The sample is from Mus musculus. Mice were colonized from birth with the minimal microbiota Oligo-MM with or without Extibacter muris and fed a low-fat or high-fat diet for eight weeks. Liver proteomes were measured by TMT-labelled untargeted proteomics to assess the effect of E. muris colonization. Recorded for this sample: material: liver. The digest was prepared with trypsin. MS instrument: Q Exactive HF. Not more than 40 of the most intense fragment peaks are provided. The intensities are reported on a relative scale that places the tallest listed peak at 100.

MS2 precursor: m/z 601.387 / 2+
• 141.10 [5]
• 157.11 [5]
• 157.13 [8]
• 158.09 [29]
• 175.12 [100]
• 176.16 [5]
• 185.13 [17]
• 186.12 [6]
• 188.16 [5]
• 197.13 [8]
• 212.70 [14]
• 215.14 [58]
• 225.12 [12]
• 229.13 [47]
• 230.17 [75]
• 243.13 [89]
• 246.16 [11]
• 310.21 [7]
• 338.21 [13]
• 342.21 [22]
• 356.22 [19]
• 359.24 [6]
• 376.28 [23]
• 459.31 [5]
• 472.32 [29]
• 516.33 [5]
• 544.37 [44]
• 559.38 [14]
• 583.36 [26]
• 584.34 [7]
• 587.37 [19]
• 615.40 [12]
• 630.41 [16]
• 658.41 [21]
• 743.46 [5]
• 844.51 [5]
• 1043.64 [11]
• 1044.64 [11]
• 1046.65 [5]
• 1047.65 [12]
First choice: K(tmt)TGAAPAK(tmt)
Probability: 0.80
Not ruled out: something else - 0.20
Neutral mass: 1200.759 Da
Ions assigned: 376.28: y1 | 544.37: y3 | 615.40: y4 | 743.46: y6 | 844.51: y7 | 459.31: b2 | 516.33: b3 | 587.37: b4 | 658.41: b5 | 559.38: a4 | 630.41: a5 | 230.17: cleaved tag